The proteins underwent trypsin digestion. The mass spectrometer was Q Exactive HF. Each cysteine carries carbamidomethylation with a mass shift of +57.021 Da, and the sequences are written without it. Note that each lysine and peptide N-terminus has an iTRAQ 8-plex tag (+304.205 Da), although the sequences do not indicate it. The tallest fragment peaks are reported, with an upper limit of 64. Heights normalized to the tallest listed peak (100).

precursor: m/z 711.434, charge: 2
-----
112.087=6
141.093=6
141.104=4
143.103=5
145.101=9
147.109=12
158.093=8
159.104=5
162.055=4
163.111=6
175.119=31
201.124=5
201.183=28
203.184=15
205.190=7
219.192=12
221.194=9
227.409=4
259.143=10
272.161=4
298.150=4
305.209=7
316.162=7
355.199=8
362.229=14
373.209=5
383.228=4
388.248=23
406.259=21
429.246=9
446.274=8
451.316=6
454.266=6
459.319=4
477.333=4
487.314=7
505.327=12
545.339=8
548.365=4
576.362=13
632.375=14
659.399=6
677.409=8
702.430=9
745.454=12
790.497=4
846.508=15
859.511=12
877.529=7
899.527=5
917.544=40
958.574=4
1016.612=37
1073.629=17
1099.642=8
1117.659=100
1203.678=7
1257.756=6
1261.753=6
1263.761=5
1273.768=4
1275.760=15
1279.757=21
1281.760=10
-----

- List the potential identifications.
  * TVATLSVLGTR: 99%

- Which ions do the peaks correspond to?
  immonium R-NH3 (112.087); y1-NH3 (158.093); y1 (175.119); internal LS (201.124); y2-NH3 (259.143); internal VAT (272.161); y3-NH3 (316.162); internal ATLS (373.209); b1 (406.259); y4-NH3 (429.246); y4 (446.274); a2 (477.333); b2-H2O (487.314); b2 (505.327); y5 (545.339); a3 (548.365); b3 (576.362); y6 (632.375); b4-H2O (659.399); b4 (677.409); p-H2O++ (702.430); y7 (745.454); b5 (790.497); y8 (846.508); b6-H2O (859.511); b6 (877.529); y9-H2O (899.527); y9 (917.544); b7-H2O (958.574); y10 (1016.612)